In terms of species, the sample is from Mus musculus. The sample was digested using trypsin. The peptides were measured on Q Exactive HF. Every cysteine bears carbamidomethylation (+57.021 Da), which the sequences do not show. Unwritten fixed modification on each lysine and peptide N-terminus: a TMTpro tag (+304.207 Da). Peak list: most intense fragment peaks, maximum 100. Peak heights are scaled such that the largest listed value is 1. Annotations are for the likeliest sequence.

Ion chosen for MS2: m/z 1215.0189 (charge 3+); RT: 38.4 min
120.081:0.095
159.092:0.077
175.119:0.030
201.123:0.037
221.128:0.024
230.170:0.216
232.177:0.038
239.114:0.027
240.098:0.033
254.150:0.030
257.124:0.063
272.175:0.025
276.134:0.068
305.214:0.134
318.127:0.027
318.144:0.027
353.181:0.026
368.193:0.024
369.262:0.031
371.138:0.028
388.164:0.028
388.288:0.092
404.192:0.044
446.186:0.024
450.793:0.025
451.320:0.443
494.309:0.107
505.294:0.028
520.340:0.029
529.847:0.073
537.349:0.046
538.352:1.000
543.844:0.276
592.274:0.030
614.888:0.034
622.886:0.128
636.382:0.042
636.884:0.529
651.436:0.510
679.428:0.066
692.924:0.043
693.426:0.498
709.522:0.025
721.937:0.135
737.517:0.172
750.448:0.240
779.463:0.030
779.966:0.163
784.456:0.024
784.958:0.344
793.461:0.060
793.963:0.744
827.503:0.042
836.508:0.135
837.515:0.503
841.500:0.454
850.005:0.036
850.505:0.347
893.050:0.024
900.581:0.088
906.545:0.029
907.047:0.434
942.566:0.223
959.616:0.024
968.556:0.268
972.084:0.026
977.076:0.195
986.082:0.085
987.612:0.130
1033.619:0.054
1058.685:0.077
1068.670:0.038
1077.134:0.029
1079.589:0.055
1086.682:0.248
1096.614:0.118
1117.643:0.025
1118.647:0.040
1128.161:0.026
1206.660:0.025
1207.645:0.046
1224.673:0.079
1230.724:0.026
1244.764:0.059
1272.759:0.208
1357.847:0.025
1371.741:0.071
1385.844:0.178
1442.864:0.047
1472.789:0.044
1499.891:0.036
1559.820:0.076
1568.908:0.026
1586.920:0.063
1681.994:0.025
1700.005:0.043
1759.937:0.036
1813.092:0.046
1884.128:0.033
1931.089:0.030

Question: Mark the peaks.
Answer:
- y1 +K, 451.320
- y2 +S, 538.352
- y3 +I, 651.436
- y4 +W, 837.515
- y5 +M, 968.556
- y6 +Q, 1096.614
- y7 +Q, 1224.673
- y8 +F, 1371.741
- y9 +T, 1472.789
- y10 +S, 1559.820
- y12 +SL, 1759.937
- b1 +K, 737.517
- b1++, 369.262
- b2 +Y, 900.581
- b2++, 450.793
- b3 +S, 987.612
- b3++, 494.309
- b4 +V, 1086.682
- b4++, 543.844
- b5 +W, 1272.759
- b5++, 636.884
- b6 +I, 1385.844
- b6++, 693.426
- b7 +G, 1442.864
- b7++, 721.937
- b8 +G, 1499.891
- b8++, 750.448
- b9 +S, 1586.920
- b9++, 793.963
- b10 +I, 1700.005
- b10++, 850.505
- b11 +L, 1813.092
- b11++, 907.047
- b12 +A, 1884.128
- b12++, 942.566
- b13++ +S, 986.082
- y2-H2O, 520.340
- y6-NH3, 1079.589
- y7-H2O, 1206.660
- y7-NH3, 1207.645
- b4-H2O, 1068.670
- b9-H2O, 1568.908
- b9-H2O++, 784.958
- b10-H2O, 1681.994
- b10-H2O++, 841.500
- b13-H2O++, 977.076
- b14-H2O++, 1033.619
- b15-H2O++, 1077.134
- a1, 709.522
- a3, 959.616
- a4, 1058.685
- a5, 1244.764
- a6, 1357.847
- int. SI, 201.123
- int. QQ, 257.124
- int. FQ, 276.134
- int. MW, 318.127
- int. QQM, 388.164
- int. FQQ, 404.192
- int. QMW, 446.186
- immonium F, 120.081
- immonium W, 159.092
- tag ion, 305.214

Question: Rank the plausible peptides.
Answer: KYSVWIGGSILASLSTFQQMWISK
Estimated confidence: firm
Lower-ranked matches: none

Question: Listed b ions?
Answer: b1, b2, b3, b4, b5, b6, b7, b8, b9, b10, b11, b12 and b13.

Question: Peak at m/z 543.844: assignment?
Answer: That's b4++ at m/z 543.844, in other words the first 4 residues (KYSV), charge 2+.

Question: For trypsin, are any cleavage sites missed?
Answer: Yes, 1: after K1.

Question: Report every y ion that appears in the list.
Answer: y1, y2, y3, y4, y5, y6, y7, y8, y9, y10 and y12.